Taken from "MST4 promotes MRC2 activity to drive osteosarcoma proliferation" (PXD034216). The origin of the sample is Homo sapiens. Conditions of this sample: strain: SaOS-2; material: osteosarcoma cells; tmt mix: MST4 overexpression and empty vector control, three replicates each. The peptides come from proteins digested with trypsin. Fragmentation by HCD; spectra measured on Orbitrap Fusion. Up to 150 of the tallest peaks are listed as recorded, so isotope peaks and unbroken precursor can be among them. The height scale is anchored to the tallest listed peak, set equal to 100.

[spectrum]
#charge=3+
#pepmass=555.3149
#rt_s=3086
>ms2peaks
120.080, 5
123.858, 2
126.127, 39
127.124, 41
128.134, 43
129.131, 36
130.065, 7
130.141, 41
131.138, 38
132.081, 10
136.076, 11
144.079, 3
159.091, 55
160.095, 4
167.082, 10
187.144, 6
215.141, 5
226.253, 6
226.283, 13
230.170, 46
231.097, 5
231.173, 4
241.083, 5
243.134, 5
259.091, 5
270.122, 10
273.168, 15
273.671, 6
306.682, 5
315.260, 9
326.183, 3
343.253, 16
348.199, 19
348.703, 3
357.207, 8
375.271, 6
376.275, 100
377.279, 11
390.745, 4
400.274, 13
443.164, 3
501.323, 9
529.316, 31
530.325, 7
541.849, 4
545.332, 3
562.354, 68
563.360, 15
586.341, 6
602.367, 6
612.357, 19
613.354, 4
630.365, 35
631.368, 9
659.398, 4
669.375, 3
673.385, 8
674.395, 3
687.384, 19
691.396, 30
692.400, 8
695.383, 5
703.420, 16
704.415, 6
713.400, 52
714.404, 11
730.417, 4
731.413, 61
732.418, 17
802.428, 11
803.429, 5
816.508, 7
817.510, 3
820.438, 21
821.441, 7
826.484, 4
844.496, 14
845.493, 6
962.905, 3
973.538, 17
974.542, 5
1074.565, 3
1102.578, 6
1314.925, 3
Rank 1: [TMT6plex]-LGETTLEEWK[TMT6plex] [99%]
Chemical formula: C70[13C]8H124N14[15N]2O23
Theoretical neutral mass: 1662.9234 Da
Precursor error: -0.3 ppm
Share of listed intensity explained: 83%
Bonds covered: 9 of 9
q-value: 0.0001
Protein: TRPM8 channel-associated factor 1 (TCAF1, Q9Y4C2)
Position in protein: 642-651
Protein's organism: Homo sapiens
Measured neutral mass: 1662.923 Da
Marked peaks: 376.275 -> y1; 562.354 -> y2; 731.413 -> b5; 159.091 -> immonium W; 713.400 -> b5-H2O; 230.170 -> cleaved tag; 128.134 -> tag reporter; 127.124 -> tag reporter; 130.141 -> tag reporter; 126.127 -> tag reporter; 131.138 -> tag reporter; 129.131 -> tag reporter; 630.365 -> b4; 529.316 -> b3; 691.396 -> y3; 820.438 -> y4; 612.357 -> b4-H2O; 732.418 -> b5 M+1; 973.538 -> b7; 343.253 -> b1; 703.420 -> a5; 273.168 -> y2-NH3^2; 563.360 -> y2 M+1; 844.496 -> b6; 400.274 -> b2; 377.279 -> y1 M+1; 714.404 -> b5-H2O M+1; 802.428 -> y4-H2O; 631.368 -> b4 M+1; 501.323 -> a3; 315.260 -> a1; 692.400 -> y3 M+1; 673.385 -> y3-H2O; 821.441 -> y4 M+1; 602.367 -> a4; 1102.578 -> b8; 187.144 -> internal-TL-CO; 273.671 -> y2-NH3^2 M+1; 845.493 -> b6 M+1; 243.134 -> internal-LE; 241.083 -> internal-EE-H2O; 231.097 -> internal-ET; 215.141 -> internal-TL; 974.542 -> b7 M+1; 259.091 -> internal-EE; 803.429 -> y4-H2O M+1; 826.484 -> b6-H2O; 231.173 -> cleaved tag M+1; 160.095 -> immonium W M+1; 545.332 -> y2-NH3